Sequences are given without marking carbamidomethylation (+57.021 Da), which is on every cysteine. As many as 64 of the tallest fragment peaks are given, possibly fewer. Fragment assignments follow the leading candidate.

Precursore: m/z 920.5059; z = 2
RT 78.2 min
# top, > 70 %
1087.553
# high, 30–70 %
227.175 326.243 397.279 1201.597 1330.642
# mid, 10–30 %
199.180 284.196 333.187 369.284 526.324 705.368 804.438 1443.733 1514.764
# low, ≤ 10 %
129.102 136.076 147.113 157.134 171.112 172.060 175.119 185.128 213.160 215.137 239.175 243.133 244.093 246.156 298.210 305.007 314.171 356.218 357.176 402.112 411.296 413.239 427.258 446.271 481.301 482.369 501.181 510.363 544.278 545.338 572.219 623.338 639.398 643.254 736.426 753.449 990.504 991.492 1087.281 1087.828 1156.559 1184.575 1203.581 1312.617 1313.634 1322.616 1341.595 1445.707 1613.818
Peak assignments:
- y1, 175.119
- y2, 246.156
- y3, 333.187
- y4, 446.271
- y5, 545.338
- y6, 705.368
- y7, 804.438
- y9, 990.504
- y10, 1087.553
- y10 2+, 544.278
- y11, 1201.597
- y12, 1330.642
- y13, 1443.733
- y14, 1514.764
- y15, 1613.818
- b2, 227.175
- b3, 326.243
- b4, 397.279
- b5, 510.363
- b7, 753.449
- y11-NH3, 1184.575
- y12-H2O, 1312.617
- b7-NH3, 736.426
- a2, 199.180
- a4, 369.284
- a5, 482.369
- AI-CO internal, 157.134
- VA internal, 171.112
- AI internal, 185.128
- IV internal, 213.160
- IE-CO internal, 215.137
- IE internal, 243.133
- EN internal, 244.093
- IVA internal, 284.196
- AIE internal, 314.171
- IEN internal, 357.176
- VAIE internal, 413.239
What it could be:
#1 IIVAIENPADVCVISAR 99%
Modifications: only the fixed ones
Molecular formula: C80H138N22O25S
Precursor mass error: +2.6 ppm
Intensity explained: 84%
Backbone bonds with an ion: 14 of 16
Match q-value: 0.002
Precursor neutral mass: 1838.997 Da

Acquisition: The digestion used trypsin. Acquired on Q Exactive HF-X with HCD.